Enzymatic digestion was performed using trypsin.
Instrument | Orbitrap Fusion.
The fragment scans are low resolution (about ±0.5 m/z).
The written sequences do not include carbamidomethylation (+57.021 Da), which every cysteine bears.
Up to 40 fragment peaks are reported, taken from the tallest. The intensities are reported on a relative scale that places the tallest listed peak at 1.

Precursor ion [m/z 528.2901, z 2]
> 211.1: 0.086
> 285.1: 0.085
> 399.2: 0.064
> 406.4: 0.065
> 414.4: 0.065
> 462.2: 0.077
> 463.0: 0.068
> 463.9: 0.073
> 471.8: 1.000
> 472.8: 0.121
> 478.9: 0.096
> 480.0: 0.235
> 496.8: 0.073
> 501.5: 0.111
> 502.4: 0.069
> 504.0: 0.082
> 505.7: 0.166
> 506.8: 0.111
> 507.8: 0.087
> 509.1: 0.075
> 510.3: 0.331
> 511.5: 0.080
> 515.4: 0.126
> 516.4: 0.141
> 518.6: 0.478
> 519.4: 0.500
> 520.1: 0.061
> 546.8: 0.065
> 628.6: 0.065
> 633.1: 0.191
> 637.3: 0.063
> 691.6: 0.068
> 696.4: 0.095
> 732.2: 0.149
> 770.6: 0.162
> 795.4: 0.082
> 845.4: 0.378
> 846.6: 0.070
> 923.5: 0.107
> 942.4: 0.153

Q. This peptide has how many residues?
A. Residue count: 9.

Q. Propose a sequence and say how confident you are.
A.
* IPIVNEENK - 0.99

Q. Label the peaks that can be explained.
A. 471.8 (y8^2); 519.4 (precursor-H2O^2); 845.4 (y7); 633.1 (y5); 942.4 (y8); 732.2 (y6); 211.1 (b2); 795.4 (b7); 846.6 (y7+i)

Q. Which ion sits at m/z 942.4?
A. The signal at m/z 942.4 is annotated y8: the last 8 residues (PIVNEENK), charge 1+.

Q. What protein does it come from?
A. CBS domain-containing protein (KP509_33G006900, A0A8T2QNV6), residues 198 to 206.